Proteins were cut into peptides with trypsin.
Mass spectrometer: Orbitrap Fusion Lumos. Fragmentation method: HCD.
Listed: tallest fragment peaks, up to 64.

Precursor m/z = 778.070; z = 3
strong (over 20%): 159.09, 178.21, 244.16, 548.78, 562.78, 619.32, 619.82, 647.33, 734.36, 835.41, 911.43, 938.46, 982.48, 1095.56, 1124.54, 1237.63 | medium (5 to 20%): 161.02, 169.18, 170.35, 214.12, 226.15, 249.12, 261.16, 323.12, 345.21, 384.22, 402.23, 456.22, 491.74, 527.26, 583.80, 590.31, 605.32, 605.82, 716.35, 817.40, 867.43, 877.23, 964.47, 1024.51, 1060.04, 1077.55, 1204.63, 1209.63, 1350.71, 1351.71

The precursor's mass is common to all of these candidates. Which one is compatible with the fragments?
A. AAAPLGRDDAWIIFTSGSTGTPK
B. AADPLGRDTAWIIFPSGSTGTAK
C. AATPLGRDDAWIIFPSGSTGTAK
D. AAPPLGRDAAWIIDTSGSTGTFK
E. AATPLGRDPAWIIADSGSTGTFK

Candidate A, AAAPLGRDDAWIIFTSGSTGTPK. Compare the matched b and y ions: 19 for A, 1 for B, 1 for C, 2 for D and 1 for E.

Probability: 99%
Assignments: imm(W) 159.09; b3 214.12; y2-H2O 226.15; y2 244.16; int FT 249.12; int IF 261.16; y3 345.21; y4-H2O 384.22; y4 402.23; y10++ 491.74; b11++ 562.78; y6 590.31; b12++ 619.32; b12++ M+1 619.82; y7 647.33; y8-H2O 716.35; y8 734.36; y9-H2O 817.40; y9 835.41; b9 867.43; b10 938.46; y10-H2O 964.47; y10 982.48; y20++ 1060.04; y11-H2O 1077.55; y11 1095.56; b11 1124.54; a12 1209.63; b12 1237.63; b13 1350.71; b13 M+1 1351.71